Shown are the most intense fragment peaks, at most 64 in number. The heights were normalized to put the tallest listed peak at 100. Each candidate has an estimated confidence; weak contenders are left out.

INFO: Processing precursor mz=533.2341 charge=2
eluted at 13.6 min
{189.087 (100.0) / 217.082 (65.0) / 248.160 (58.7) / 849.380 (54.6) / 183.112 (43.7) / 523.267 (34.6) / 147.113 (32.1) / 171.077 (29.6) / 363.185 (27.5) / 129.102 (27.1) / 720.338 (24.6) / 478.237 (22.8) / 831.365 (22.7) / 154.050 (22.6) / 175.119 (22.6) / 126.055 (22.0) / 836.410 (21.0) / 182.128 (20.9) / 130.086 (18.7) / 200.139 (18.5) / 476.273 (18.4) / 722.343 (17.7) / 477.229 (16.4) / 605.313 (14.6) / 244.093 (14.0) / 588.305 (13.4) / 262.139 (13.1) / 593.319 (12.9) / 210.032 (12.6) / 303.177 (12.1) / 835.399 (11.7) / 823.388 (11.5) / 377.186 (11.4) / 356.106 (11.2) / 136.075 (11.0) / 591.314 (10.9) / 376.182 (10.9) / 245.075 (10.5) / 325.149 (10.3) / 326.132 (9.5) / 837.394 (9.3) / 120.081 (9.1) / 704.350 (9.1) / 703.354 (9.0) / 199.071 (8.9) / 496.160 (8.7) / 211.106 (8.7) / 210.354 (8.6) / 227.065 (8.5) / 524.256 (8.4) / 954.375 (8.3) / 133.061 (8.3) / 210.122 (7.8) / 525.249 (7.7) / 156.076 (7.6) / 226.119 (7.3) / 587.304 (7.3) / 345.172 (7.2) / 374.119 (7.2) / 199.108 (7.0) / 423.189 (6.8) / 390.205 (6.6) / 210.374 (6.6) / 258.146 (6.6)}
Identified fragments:
m/z 147.113: y1 +K
m/z 248.160: y2 +T
m/z 363.185: y3 +D
m/z 476.273: y4 +L
m/z 605.313: y5 +E
m/z 720.338: y6 +D
m/z 849.380: y7 +E
m/z 217.082: b2 +SE
m/z 129.102: y1-H2O
m/z 130.086: y1-NH3
m/z 345.172: y3-H2O
m/z 587.304: y5-H2O
m/z 831.365: y7-H2O
m/z 199.071: b2-H2O
m/z 189.087: a2
m/z 227.065: internal ED-H2O
m/z 245.075: internal ED
m/z 356.106: internal EED-H2O
m/z 374.119: internal EED
Proposed sequence: SEEDELDTK - high, 99%
Molecular formula: C42H68N10O22 | Monoisotopic mass: 1064.4510 Da | Explained intensity: 46% | Cleavages seen: 7 of 8 | Observed mass: 1064.454 Da | Peptide ends: one end was not made by the enzyme

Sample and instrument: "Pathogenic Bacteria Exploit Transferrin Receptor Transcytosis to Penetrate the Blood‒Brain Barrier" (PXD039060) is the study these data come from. The analysed material came from Homo sapiens. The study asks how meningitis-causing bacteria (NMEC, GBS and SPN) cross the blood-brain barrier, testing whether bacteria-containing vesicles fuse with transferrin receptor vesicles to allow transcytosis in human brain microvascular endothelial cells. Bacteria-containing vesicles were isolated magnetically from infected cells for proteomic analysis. The sample: strain: HBMEC (human brain microvascular endothelial cells). The proteins were cleaved with trypsin. MS2 spectra: HCD, acquired on Q Exactive HF.